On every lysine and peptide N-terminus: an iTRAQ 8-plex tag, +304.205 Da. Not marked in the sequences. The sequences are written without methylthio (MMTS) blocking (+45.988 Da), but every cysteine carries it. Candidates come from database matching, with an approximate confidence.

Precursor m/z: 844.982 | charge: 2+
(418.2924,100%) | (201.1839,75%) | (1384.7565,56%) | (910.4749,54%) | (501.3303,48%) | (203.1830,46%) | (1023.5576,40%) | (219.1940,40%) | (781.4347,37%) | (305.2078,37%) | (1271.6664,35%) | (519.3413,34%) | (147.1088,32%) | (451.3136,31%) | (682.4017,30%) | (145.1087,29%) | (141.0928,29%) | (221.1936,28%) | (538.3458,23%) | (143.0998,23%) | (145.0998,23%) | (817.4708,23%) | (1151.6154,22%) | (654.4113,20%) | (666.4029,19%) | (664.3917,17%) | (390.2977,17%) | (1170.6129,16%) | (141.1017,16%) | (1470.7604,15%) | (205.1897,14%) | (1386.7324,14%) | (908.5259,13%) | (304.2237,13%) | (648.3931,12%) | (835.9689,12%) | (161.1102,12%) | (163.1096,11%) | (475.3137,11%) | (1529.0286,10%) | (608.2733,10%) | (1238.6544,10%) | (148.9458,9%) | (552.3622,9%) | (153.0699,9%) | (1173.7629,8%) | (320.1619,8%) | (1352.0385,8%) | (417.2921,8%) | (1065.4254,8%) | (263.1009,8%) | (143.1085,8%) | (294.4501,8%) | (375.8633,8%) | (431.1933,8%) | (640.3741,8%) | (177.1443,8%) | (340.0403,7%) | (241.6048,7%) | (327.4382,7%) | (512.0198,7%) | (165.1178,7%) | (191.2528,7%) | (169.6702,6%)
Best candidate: LTFDEIQSK
Match probability: 99%
PTMs: only the fixed ones
Formula: C62[13C]14H125N17[15N]2O23
Matched intensity: 42%
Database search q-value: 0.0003
Measured neutral mass: 1687.949 Da
Order not shown by the fragments: none
Assignments: 418.2924 -> b1, 910.4749 -> b5, 501.3303 -> b2-H2O, 1023.5576 -> b6, 781.4347 -> b4, 305.2078 -> whole tag, 1271.6664 -> y8, 519.3413 -> b2, 451.3136 -> y1, 538.3458 -> y2, 1151.6154 -> b7, 666.4029 -> b3, 390.2977 -> a1, 1170.6129 -> y7, 908.5259 -> y5, 648.3931 -> b3-H2O, 835.9689 -> prec-H2O²⁺, 1238.6544 -> b8

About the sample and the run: Species: Triticum aestivum. Conditions of this sample: strain: near-isogenic line pair qDSI.4B.1-8; material: flag leaf; time: 7 days after anthesis; fraction: 8. The peptides result from digestion with trypsin. Instrument | Q Exactive HF.